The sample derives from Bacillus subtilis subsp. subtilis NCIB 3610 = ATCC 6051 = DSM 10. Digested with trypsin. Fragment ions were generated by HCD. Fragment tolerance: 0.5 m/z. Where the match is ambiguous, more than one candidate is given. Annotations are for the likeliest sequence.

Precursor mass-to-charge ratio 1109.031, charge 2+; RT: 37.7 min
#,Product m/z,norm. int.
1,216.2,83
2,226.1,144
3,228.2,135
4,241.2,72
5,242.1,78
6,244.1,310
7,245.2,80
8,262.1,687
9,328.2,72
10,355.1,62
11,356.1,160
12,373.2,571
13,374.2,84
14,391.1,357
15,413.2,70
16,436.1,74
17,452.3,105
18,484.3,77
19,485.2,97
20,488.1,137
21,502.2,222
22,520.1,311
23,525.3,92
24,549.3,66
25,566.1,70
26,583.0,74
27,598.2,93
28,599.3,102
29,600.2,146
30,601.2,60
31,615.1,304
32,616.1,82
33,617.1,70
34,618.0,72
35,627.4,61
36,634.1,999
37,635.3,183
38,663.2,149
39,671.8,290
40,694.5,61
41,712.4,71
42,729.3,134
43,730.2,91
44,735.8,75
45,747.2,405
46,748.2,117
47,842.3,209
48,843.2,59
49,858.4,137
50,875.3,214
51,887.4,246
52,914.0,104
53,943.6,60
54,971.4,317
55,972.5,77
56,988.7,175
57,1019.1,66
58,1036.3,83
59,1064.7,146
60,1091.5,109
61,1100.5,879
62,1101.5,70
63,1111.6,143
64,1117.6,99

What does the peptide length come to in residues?
The peptide has 18 residues.

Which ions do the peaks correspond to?
228.2  b2
262.1  y2
391.1  y3
502.2  y4-H2O
520.1  y4
600.2  b5
601.2  b5 13C
634.1  y5
635.3  y5 13C
671.8  b11++
712.4  b6-NH3
729.3  b6
747.2  y6
748.2  y6 13C
842.3  b7
843.2  b7 13C
858.4  y7-NH3
875.3  y7
887.4  y14++
914.0  b15++
971.4  b8
972.5  b8 13C
1117.6  y9

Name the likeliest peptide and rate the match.
LNTDRELEEELQINEEDK
Conf.: high, 99%

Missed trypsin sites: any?
Yes, 1: after R5.

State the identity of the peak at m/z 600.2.
The signal at m/z 600.2 is annotated b5: the first 5 residues (LNTDR), charge 1+.